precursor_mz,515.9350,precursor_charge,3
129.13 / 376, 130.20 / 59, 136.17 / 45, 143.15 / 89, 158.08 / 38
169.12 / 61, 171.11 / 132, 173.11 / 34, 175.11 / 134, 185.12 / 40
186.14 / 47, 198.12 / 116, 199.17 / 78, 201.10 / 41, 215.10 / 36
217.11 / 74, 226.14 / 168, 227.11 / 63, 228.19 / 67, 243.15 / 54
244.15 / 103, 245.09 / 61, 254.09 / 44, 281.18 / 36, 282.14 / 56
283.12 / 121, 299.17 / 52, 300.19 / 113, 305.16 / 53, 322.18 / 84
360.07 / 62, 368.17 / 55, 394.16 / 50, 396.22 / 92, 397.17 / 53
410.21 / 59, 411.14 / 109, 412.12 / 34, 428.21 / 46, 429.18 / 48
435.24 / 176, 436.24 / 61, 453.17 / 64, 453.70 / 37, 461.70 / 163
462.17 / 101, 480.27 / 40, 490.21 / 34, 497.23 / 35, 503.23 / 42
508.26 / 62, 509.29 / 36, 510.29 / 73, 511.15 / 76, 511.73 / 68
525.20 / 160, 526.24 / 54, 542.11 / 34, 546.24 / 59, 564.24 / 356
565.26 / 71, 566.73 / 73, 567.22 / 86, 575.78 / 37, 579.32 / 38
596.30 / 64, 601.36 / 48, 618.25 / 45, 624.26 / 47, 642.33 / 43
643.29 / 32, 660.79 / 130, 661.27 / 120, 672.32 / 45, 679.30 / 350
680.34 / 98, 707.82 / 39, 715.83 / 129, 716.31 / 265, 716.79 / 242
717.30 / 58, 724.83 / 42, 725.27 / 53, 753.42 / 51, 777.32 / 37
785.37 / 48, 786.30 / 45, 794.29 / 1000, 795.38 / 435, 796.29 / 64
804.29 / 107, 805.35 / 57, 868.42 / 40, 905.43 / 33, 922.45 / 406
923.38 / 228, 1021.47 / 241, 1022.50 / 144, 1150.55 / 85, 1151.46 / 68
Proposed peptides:
1. PQGLEVKDDEIFR (confidence 99%)
Chemical formula: C68H108N18O23
Theoretical neutral mass: 1544.7835 Da
Explained intensity: 54%
Cleavages seen: 12 of 12
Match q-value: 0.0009
Measured neutral mass: 1544.783 Da
Peptide ends: one end was not made by the enzyme
Matched peaks: 794.29 [y6], 795.38 [y6+i], 922.45 [y7], 564.24 [y4], 679.30 [y5], 1021.47 [y8], 923.38 [y7+i], 435.24 [y3], 226.14 [b2], 461.70 [y7(2+)], 525.20 [b5], 1022.50 [y8+i], 175.11 [y1], 660.79 [y11(2+)], 715.83 [y12-H2O(2+)], 283.12 [b3], 198.12 [a2], 680.34 [y5+i], 396.22 [b4], 567.22 [y9-NH3(2+) or y9-H2O(2+)], 1150.55 [y9], 322.18 [y2], 565.26 [y4+i], 1151.46 [y9+i], 436.24 [y3+i], 546.24 [y4-H2O], 526.24 [b5+i], 305.16 [y2-NH3], 624.26 [b6], 724.83 [y12(2+)], 158.08 [y1-NH3], 575.78 [y9(2+)]

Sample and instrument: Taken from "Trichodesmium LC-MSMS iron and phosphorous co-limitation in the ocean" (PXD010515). The sample was obtained from Trichodesmium erythraeum IMS101. The sample: strain: IMS101. Digestion of the proteins employed trypsin. What were the spectra measured on? Orbitrap Fusion. The fragment scans are low resolution (about ±0.5 m/z).